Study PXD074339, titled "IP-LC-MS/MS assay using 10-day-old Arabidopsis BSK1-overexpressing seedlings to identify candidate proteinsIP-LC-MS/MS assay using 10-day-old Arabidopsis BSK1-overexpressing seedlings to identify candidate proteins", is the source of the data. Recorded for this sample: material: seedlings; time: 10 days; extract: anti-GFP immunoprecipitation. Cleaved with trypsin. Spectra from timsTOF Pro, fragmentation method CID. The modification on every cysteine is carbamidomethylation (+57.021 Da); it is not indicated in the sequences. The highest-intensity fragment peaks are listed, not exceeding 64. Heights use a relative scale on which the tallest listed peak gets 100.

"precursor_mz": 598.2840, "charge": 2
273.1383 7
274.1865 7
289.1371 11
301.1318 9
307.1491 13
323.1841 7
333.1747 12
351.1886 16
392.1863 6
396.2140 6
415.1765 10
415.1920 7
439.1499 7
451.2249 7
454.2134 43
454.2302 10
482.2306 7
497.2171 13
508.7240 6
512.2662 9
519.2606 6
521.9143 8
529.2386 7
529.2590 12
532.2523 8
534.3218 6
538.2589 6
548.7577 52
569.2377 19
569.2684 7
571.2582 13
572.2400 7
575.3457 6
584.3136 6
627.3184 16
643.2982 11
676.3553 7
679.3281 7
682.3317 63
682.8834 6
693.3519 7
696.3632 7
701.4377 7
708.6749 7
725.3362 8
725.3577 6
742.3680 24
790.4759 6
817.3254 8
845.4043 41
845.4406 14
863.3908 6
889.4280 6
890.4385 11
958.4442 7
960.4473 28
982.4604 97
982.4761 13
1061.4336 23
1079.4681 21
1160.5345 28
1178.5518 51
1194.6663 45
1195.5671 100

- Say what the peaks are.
  y2 +CK (307.1491), y3 +F (454.2134), y4 +D (569.2377), y5 +L (682.3317), y6 +Y (845.4043), y7 +H (982.4604), y8++ +N (548.7577), b5 (627.3184), b6 +D (742.3680), b7 +F (889.4280), y2-H2O (289.1371), y8-NH3 (1079.4681), b3-H2O (333.1747), b4-NH3 (497.2171), b6-NH3 (725.3362), a3 (323.1841), p (1195.5671), int YLD (392.1863), int NHY (415.1765)

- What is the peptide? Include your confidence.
  1) VNHYLDFCK, probability 0.99